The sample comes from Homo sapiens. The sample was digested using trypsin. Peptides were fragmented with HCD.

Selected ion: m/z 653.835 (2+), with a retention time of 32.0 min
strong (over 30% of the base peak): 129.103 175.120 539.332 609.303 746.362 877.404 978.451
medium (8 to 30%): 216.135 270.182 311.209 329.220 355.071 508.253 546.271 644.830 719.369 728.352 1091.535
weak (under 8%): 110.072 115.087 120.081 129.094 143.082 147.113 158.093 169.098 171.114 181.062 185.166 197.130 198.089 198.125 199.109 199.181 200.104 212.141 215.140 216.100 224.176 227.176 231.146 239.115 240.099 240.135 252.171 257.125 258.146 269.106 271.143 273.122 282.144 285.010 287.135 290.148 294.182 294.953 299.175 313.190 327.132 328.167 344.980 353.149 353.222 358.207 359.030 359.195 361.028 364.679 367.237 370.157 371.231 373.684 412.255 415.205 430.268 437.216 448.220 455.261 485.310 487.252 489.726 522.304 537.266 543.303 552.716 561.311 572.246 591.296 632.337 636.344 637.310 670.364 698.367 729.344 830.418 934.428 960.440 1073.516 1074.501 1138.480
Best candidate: SKLTMHTAFDR
Estimated probability: 0.99
Lower-ranked matches: none
Mods: none
Chemical formula: C56H91N17O17S
Share of listed intensity explained: 58%
Backbone bonds with an ion: 9 of 10
Observed mass: 1305.655 Da
Residues whose order the peaks leave open: S1-K2
Ion assignments: 175.12 (y1), 290.15 (y2), 437.22 (y3), 508.25 (y4), 609.30 (y5), 746.36 (y6), 373.68 (y6^2), 877.40 (y7), 978.45 (y8), 489.73 (y8^2), 1091.54 (y9), 546.27 (y9^2), 216.14 (b2), 329.22 (b3), 430.27 (b4), 561.31 (b5), 698.37 (b6), 158.09 (y1-NH3), 273.12 (y2-NH3), 591.30 (y5-H2O), 728.35 (y6-H2O), 364.68 (y6-H2O^2), 960.44 (y8-H2O), 1073.52 (y9-H2O), 1074.50 (y9-NH3), 537.27 (y9-H2O^2), 198.13 (b2-H2O), 199.11 (b2-NH3), 311.21 (b3-H2O), 412.26 (b4-H2O), 543.30 (b5-H2O), 644.83 (precursor-H2O^2), 197.13 (LT-H2O internal), 215.14 (LT internal), 239.12 (HT internal), 269.11 (MH internal), 370.16 (TMH internal), 110.07 (immonium H), 120.08 (immonium F)